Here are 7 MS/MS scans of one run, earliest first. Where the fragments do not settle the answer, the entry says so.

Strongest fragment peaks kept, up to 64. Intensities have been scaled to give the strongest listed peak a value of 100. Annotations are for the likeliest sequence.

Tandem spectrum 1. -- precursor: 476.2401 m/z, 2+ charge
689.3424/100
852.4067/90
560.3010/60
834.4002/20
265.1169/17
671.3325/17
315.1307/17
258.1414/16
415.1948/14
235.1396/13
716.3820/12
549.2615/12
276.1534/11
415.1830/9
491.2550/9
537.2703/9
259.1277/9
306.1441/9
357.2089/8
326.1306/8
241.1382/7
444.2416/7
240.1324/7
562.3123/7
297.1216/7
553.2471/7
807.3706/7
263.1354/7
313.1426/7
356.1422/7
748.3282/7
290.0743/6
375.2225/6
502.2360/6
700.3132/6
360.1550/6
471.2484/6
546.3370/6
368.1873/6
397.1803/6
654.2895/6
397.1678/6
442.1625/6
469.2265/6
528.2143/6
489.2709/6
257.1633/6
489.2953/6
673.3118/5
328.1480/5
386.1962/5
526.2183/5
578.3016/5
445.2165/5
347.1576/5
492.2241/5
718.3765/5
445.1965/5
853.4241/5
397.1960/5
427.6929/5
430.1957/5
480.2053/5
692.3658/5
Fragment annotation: 276.1534 y2 +EK, 375.2225 y3 +V, 560.3010 y5 +AN, 689.3424 y6 +E, 852.4067 y7 +Y, 263.1354 b2 +VY, 258.1414 y2-H2O, 259.1277 y2-NH3, 357.2089 y3-H2O, 471.2484 y4-H2O, 671.3325 y6-H2O, 834.4002 y7-H2O, 235.1396 a2, 315.1307 int(EAN)
Possible identities:
#1 VYEANVEK, 0.99

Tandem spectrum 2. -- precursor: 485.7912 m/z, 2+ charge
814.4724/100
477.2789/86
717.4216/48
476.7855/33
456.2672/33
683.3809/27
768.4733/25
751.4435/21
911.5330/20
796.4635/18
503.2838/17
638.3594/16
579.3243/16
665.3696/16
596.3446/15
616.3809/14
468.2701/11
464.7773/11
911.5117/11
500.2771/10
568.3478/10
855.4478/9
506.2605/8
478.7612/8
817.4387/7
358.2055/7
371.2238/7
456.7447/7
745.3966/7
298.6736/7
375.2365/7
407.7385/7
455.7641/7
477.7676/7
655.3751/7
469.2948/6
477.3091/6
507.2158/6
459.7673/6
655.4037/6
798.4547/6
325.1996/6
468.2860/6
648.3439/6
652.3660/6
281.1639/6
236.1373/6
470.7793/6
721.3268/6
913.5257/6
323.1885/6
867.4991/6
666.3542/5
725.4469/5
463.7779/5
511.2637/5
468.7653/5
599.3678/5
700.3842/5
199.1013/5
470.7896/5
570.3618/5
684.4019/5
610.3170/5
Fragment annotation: 375.2365 y3 +SLR, 503.2838 y4 +Q, 616.3809 y5 +L, 717.4216 y6 +T, 814.4724 y7 +P, 407.7385 y7(2+), 468.2860 b4, 596.3446 b5 +Q, 298.6736 b5(2+), 683.3809 b6 +S, 796.4635 b7 +L, 358.2055 y3-NH3, 700.3842 y6-NH3, 579.3243 b5-NH3, 665.3696 b6-H2O, 666.3542 b6-NH3, 476.7855 prec-H2O(2+), 477.2789 prec-NH3(2+)
Possible identities:
#1 RPTLQSLR, 0.99

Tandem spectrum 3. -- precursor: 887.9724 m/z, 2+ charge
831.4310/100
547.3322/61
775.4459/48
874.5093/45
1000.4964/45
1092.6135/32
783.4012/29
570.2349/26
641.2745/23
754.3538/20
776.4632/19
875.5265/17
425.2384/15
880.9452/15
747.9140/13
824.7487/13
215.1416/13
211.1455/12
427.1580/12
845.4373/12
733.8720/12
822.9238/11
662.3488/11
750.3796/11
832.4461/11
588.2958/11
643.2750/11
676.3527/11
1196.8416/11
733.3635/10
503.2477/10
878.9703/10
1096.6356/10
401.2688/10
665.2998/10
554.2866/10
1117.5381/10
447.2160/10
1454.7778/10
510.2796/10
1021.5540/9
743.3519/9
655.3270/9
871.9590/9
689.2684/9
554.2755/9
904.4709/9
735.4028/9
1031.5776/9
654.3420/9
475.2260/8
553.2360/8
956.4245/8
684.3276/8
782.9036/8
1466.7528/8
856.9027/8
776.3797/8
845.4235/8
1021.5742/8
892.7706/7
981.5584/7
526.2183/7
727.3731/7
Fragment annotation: 547.3322 y4, 662.3488 y5 +D, 775.4459 y6 +I, 874.5093 y7 +V, 1021.5742 y8 +F, 1092.6135 y9 +A, 733.3635 y12(2+) +DEE, 782.9036 y13(2+) +V, 831.4310 y14(2+) +P, 211.1455 b2 +IP, 425.2384 b4 +VD, 554.2866 b5 +E, 754.3538 b7 +EA, 1000.4964 b9 +FV, 822.9238 y14-NH3(2+), 878.9703 prec-H2O(2+), 570.2349 int(PVDEE), 641.2745 int(PVDEEA), 733.8720 y12(2+) iso1
Possible identities:
#1 IPVDEEAFVIDFKPR, 0.99

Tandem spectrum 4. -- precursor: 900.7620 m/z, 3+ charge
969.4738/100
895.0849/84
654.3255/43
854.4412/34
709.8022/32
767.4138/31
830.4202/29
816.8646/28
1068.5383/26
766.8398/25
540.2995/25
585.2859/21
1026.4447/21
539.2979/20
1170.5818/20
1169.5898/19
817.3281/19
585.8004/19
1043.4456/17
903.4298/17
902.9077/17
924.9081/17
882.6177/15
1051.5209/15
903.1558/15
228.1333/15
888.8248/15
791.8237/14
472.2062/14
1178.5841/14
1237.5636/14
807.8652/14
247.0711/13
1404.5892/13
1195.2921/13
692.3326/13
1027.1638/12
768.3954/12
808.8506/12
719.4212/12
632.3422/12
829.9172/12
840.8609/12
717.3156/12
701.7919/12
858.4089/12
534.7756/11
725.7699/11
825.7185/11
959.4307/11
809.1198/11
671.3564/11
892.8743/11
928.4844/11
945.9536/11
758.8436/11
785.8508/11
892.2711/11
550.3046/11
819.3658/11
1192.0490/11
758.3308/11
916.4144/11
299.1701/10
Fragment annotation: 539.2979 y5, 654.3255 y6 +D, 767.4138 y7 +L, 854.4412 y8 +S, 969.4738 y9 +D, 1068.5383 y10 +V, 534.7756 y10(2+), 1169.5898 y11 +T, 228.1333 b2 +QV, 1043.4456 b9, 709.8022 b12(2+) +PYD, 816.8646 b14(2+) +LT, 1051.5209 y10-NH3, 1026.4447 b9-NH3, 807.8652 b14-H2O(2+), 895.0849 prec-NH3(3+), 247.0711 int(MD)
Possible identities:
#1 QVFDGLHMDPYDLTVDSLDVHAGR, 0.90

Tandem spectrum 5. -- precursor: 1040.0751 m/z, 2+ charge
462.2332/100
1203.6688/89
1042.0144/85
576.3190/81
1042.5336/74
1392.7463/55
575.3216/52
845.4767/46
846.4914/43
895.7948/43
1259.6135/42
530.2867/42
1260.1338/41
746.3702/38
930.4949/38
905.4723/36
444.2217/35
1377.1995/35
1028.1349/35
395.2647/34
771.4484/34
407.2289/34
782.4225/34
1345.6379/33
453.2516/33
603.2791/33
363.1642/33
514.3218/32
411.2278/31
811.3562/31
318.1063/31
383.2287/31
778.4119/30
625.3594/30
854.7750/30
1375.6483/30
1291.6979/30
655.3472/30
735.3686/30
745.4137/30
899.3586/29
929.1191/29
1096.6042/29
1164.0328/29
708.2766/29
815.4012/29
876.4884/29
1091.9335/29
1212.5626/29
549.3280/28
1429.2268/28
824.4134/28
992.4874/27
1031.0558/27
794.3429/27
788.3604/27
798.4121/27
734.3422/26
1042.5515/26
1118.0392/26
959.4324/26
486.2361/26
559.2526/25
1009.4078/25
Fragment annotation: 407.2289 y3 +YPK, 845.4767 y7, 1203.6688 y11, 363.1642 b3 +FQS, 462.2332 b4 +V, 575.3216 b5 +I, 876.4884 b8 +ITS, 444.2217 b4-H2O, 771.4484 b7-H2O, 1031.0558 prec-H2O(2+)
Possible identities:
#1 FQSVIITSGTLSPLDIYPK, 0.90

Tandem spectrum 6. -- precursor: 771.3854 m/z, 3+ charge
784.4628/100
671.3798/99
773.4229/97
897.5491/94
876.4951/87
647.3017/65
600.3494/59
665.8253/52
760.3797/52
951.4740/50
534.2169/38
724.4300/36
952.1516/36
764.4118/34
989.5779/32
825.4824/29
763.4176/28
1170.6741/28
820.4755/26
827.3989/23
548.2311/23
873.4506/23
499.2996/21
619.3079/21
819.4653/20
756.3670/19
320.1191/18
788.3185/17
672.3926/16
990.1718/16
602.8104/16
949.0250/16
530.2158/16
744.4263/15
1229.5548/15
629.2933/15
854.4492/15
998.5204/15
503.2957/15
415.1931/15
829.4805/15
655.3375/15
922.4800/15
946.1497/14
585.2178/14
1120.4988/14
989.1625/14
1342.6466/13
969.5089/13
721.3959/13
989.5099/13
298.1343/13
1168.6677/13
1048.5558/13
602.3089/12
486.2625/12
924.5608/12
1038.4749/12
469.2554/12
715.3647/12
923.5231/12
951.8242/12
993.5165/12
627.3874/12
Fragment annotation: 819.4653 y8, 876.4951 y9 +G, 989.5779 y10 +I, 788.3185 b8
Possible identities:
#1 IVDDC(+57.02)GGAFTMGVIGGGVFQAIK, 0.60

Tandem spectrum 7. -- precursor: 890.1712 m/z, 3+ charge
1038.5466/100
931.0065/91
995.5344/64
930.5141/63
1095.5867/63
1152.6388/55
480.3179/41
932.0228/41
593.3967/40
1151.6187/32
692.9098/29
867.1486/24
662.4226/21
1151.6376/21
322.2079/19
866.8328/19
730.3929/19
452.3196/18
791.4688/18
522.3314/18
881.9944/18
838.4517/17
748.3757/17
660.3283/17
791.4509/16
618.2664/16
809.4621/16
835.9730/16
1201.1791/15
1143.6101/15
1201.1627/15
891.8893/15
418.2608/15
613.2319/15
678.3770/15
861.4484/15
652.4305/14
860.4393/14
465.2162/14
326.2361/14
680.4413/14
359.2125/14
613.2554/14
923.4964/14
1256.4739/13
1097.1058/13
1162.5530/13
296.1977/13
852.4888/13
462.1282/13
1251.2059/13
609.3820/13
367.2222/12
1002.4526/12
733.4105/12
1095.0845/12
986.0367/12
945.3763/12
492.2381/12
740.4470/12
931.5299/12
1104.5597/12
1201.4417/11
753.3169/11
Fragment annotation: 881.9944 y16(2+), 930.5141 y17(2+) +P, 1038.5466 y19(2+) +SE, 1095.0845 y20(2+) +L, 1151.6376 y21(2+) +L, 1201.1791 y22(2+) +V, 480.3179 b5, 593.3967 b6 +L, 680.4413 b7 +S, 809.4621 b8 +E, 986.0367 y18-H2O(2+), 662.4226 b7-H2O, 791.4688 b8-H2O, 452.3196 a5, 296.1977 int(PVV)
Possible identities:
#1 APVVLLSEPAC(+57.02)AHALEALATLLRPR, 0.90

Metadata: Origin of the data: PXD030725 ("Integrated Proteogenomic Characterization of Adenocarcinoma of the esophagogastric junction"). Sample: Homo sapiens. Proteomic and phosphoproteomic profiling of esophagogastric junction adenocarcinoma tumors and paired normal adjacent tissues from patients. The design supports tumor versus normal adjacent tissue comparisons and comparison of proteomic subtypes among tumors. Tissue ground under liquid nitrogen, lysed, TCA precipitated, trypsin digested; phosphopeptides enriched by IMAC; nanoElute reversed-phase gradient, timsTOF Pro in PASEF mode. Recorded for this sample: material: esophagogastric junction tissue. Proteolysis: trypsin.